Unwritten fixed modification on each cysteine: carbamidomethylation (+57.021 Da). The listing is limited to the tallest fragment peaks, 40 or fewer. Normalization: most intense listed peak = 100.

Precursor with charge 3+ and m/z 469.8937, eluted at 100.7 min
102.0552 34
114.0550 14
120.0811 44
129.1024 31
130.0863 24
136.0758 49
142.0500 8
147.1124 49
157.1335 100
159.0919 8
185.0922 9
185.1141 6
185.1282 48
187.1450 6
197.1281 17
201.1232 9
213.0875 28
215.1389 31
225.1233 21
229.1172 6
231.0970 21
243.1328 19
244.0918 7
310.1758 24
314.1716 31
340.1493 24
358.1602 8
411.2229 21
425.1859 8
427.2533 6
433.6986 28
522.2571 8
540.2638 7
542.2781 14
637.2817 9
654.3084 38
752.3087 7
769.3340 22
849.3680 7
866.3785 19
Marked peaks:
157.1335 → a2
136.0758 → immonium Y
147.1124 → y1
185.1282 → b2
654.3084 → y5
102.0552 → immonium E
314.1716 → b3
215.1389 → int(LE-CO)
129.1024 → y1-H2O
433.6986 → y7++
213.0875 → int(DP)
310.1758 → y2
130.0863 → y1-NH3
340.1493 → int(ELD-H2O)
769.3340 → y6
231.0970 → int(ET)
411.2229 → y3
225.1233 → int(LE-H2O)
243.1328 → int(LE)
866.3785 → y7
542.2781 → b5
185.0922 → int(DP-CO)
201.1232 → int(LD-CO)
637.2817 → y5-NH3
522.2571 → y4-H2O
425.1859 → y7-NH3++
358.1602 → int(ELD)
540.2638 → y4
244.0918 → int(NE)
752.3087 → y6-NH3
849.3680 → y7-NH3
229.1172 → int(LD)
427.2533 → b4
Ranked matches:
1. ALELDPDNETYK 0.99
Chemical formula: C61H94N14O24
Monoisotopic mass: 1406.6565 Da
Error: +1.9 ppm
Protein: Small glutamine-rich tetratricopeptide repeat-containing protein alpha (SGTA, O43765)
Location: 185-196
Species: Homo sapiens
Observed mass: 1406.659 Da
Stretches of unproven order: A1-L2

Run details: This one is from Homo sapiens. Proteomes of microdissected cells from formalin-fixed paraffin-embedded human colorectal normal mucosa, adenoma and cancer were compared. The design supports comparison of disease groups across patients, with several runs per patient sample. Sample details: material: colorectal tissue, microdissected cells (FFPE); clinical group: cancer. Protease: trypsin. Fragmentation = HCD.